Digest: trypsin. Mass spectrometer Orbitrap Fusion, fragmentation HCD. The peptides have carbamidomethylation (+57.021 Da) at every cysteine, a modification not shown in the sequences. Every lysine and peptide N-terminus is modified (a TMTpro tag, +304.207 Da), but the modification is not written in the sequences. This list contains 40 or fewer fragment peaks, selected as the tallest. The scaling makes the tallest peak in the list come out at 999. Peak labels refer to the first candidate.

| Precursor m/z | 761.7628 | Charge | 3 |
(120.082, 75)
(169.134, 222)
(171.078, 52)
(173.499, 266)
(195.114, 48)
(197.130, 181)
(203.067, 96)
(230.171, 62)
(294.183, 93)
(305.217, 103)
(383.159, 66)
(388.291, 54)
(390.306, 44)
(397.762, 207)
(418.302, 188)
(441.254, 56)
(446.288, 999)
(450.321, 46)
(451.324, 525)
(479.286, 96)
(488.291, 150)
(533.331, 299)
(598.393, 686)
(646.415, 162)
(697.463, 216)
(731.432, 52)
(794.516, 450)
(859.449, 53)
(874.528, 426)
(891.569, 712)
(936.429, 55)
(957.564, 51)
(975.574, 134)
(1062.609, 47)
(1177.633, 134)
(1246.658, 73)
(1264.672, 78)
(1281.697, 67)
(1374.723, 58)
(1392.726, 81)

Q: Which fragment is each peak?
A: 120.08 (imm F) | 169.13 (internal PV-28) | 195.11 (internal PP) | 197.13 (internal PV) | 203.07 (internal SD) | 294.18 (internal PPV) | 305.22 (tag ion) | 390.31 (a1) | 397.76 (y4(2+)) | 418.30 (b1) | 441.25 (internal PPVF) | 446.29 (y5(2+)) | 451.32 (y1) | 533.33 (b2) | 598.39 (y2) | 646.42 (b3) | 697.46 (y3) | 794.52 (y4) | 874.53 (b5) | 891.57 (y5) | 957.56 (b6-18) | 975.57 (b6) | 1062.61 (b7) | 1177.63 (b8) | 1246.66 (b9-18) | 1264.67 (b9) | 1374.72 (b10-18) | 1392.73 (b10)

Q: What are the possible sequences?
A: {"LDLDLTSDSQPPVFK": "99%"}

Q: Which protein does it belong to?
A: Transcription intermediary factor 1-beta (Trim28, Q62318), residues 493 to 507.

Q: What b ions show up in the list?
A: b1, b2, b3, b5, b6, b7, b8, b9 and b10.